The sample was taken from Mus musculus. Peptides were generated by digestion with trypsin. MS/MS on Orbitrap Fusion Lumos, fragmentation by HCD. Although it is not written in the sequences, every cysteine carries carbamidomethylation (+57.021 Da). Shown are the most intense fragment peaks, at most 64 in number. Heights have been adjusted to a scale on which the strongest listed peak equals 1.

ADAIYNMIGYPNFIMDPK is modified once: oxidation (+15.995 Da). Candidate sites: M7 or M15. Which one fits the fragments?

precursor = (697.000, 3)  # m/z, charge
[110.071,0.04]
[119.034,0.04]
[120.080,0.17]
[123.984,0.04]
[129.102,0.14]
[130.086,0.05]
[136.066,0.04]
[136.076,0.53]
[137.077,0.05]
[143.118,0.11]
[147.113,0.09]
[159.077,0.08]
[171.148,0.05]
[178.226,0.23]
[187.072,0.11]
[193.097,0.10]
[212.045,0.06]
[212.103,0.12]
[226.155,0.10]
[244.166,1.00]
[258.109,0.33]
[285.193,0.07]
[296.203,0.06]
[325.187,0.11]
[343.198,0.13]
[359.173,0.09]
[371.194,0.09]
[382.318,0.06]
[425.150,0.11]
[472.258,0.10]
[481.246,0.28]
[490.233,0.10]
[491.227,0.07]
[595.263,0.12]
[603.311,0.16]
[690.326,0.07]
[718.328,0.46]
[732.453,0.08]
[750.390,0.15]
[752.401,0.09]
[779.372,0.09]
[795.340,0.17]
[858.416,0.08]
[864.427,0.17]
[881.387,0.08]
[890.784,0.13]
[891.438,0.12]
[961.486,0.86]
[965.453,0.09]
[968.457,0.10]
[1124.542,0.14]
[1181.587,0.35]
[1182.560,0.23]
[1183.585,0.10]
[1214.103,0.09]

Checked against y8++ at 481.246, y8 at 961.486 and y10 at 1181.587: M7 fits, no fit for M15. It sits on M7: ADAIYNM[Oxidation]IGYPNFIMDPK.

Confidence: 99%
Peak assignments:
147.113 → y1
244.166 → y2
490.233 → y4
603.311 → y5
750.390 → y6
864.427 → y7
961.486 → y8
481.246 → y8++
1124.542 → y9
1181.587 → y10
187.072 → b2
258.109 → b3
371.194 → b4
795.340 → b7
965.453 → b9
129.102 → y1-H2O
130.086 → y1-NH3
226.155 → y2-H2O
159.077 → a2
343.198 → a4
212.103 → int(PN)
359.173 → int(PNF)
425.150 → int(YNM[Oxidation])
472.258 → int(PNFI)
718.328 → int(PNFIMD)
120.080 → immonium F
136.076 → immonium Y